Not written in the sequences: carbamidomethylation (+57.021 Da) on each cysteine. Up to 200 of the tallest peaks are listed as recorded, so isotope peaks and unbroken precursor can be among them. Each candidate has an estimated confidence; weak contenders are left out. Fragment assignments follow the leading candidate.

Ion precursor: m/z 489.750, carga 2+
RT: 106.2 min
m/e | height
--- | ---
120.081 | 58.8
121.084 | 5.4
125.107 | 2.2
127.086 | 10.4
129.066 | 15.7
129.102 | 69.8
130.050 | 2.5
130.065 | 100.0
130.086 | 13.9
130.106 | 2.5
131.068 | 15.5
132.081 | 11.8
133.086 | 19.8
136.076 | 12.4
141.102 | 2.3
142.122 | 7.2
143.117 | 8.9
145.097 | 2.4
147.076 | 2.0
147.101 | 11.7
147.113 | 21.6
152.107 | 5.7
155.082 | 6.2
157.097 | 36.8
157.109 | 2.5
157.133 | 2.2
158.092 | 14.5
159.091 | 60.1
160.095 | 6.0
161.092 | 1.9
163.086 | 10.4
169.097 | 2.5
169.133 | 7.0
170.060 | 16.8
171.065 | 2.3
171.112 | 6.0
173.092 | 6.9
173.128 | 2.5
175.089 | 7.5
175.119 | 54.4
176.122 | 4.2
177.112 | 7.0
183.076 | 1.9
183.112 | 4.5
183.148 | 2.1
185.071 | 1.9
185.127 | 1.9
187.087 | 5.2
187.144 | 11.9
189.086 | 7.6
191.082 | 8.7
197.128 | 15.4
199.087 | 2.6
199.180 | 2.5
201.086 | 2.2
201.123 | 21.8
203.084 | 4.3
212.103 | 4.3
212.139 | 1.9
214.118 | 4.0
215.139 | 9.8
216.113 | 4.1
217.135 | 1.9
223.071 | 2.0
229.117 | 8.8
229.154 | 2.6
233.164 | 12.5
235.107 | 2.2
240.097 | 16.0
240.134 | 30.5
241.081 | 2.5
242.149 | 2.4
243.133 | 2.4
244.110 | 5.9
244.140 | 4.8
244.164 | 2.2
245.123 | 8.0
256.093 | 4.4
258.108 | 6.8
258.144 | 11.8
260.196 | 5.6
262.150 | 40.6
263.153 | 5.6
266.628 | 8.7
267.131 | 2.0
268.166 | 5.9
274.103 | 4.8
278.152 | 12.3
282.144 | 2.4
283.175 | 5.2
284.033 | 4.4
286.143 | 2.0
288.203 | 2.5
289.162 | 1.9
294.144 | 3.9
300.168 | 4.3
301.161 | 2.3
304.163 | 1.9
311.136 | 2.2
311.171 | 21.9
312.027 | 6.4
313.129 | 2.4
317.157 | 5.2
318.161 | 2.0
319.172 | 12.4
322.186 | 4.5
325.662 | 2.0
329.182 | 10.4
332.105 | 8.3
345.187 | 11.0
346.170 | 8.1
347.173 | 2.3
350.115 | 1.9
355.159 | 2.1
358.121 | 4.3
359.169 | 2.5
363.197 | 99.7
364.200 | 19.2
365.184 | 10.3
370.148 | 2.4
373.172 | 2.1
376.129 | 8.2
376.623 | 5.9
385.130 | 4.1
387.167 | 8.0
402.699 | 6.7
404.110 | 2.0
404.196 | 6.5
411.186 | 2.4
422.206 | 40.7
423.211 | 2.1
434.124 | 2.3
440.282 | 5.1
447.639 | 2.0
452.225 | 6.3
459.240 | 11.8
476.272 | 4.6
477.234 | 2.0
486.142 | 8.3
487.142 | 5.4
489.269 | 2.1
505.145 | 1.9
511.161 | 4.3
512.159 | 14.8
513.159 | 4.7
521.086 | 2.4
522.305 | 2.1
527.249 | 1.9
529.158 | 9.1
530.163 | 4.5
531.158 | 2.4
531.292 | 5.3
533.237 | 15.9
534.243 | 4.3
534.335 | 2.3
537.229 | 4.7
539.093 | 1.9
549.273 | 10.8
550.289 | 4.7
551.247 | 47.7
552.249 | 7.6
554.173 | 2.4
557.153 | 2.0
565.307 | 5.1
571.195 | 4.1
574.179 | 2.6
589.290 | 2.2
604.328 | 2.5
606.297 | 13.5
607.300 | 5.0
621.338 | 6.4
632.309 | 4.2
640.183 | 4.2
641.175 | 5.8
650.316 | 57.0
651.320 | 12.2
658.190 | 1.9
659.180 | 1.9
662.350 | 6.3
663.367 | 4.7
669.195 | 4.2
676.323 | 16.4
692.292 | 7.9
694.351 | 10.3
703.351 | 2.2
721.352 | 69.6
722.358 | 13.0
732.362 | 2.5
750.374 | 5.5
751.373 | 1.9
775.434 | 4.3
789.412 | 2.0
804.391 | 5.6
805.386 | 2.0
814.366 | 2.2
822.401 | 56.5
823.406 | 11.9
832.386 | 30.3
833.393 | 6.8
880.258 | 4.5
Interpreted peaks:
| m/z | ion |
|---|---|
| 129.10 | a1 |
| 721.35 | y7 |
| 650.32 | y6 |
| 822.40 | y8 |
| 551.25 | y5 |
| 422.21 | y4 |
| 157.10 | b1 |
| 240.13 | b2-H2O |
| 832.39 | b8 |
| 311.17 | b3-H2O |
| 147.11 | y1 |
| 533.24 | y5-H2O |
| 130.09 | y1-NH3 |
| 722.36 | y7 isotope |
| 278.15 | y2 |
| 651.32 | y6 isotope |
| 823.41 | y8 isotope |
| 258.14 | b2 |
| 329.18 | b3 |
| 365.18 | y3 |
| 552.25 | y5 isotope |
| 833.39 | b8 isotope |
| 402.70 | y8-H2O 2+ |
| 404.20 | y4-H2O |
| 804.39 | y8-H2O |
| 274.10 | EGS internal |
| 256.09 | EGS-H2O internal |
| 534.24 | y5-H2O isotope |
| 632.31 | y6-H2O |
| 347.17 | y3-H2O |
| 814.37 | b8-H2O |
| 423.21 | y4 isotope |
| 373.17 | VEGS internal |
| 325.66 | y6 2+ |
Assignment: (carb)-LTAVEGSMK (almost certain)
Molecular formula: C40H71N11O15S; Explained intensity: 33%; Backbone bonds with an ion: 8 of 8; Protein: Enhancer of mRNA-decapping protein 4 (EDC4, Q6P2E9); Location: 1074-1082; Organism: Homo sapiens; Neutral mass: 977.485 Da

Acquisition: The sample was taken from Homo sapiens. The digesting enzyme was trypsin. Peptides were fragmented with HCD.